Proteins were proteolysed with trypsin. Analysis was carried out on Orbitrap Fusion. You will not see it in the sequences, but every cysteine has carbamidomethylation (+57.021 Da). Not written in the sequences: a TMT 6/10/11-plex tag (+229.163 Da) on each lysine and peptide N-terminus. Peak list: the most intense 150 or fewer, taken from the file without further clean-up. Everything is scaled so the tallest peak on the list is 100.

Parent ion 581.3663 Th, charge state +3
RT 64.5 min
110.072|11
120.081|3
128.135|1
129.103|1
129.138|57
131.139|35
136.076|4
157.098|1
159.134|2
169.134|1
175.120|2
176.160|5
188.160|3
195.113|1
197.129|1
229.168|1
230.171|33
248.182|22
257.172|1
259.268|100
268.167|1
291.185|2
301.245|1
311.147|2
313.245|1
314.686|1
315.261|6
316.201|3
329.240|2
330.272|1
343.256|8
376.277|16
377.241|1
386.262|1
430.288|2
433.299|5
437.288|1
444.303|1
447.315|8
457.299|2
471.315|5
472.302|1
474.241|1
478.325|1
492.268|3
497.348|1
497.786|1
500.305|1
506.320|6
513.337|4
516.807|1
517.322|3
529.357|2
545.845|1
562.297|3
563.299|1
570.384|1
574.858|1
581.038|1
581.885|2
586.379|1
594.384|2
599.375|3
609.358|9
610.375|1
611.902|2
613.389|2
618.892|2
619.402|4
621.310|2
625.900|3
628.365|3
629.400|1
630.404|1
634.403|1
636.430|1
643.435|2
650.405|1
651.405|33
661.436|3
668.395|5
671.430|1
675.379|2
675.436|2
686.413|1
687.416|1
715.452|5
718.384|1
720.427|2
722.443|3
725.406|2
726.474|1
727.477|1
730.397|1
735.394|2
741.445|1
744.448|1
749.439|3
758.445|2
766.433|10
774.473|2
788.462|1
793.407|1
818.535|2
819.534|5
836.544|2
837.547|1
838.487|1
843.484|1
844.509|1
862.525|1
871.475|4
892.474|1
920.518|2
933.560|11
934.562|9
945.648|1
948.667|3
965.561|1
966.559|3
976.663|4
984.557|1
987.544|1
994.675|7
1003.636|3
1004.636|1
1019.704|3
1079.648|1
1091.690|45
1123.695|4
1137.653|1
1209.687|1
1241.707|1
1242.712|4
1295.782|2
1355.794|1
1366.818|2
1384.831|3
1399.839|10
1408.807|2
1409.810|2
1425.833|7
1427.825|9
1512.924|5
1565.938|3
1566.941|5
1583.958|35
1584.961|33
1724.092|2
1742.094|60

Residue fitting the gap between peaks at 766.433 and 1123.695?
The match is lysine (K) with a TMT 6/10/11-plex tag: gap 357.262, residue mass 357.258.

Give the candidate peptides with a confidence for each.
LYLKN(+0.98)GFAK
Confidence: firm

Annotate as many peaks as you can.
376.277 -> y1; 447.315 -> y2; 594.384 -> y3; 651.405 -> y4; 766.433 -> y5; 1123.695 -> y6; 618.892 -> y7++; 1399.839 -> y8; 343.256 -> b1; 506.320 -> b2; 619.402 -> b3; 976.663 -> b4; 1091.690 -> b5; 574.858 -> b6++; 1295.782 -> b7; 1366.818 -> b8; 430.288 -> y2-NH3; 610.375 -> y7-NH3++; 315.261 -> a1; 478.325 -> a2; 948.667 -> a4; 1742.094 -> precursor; 586.379 -> int(LKN(+0.98)); 749.439 -> int(YLKN(+0.98)); 120.081 -> Imm-F; 136.076 -> Imm-Y; 230.171 -> intact tag; 128.135 -> tag reporter; 129.138 -> tag reporter; 131.139 -> tag reporter

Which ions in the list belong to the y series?
y1, y2, y3, y4, y5, y6, y7 and y8.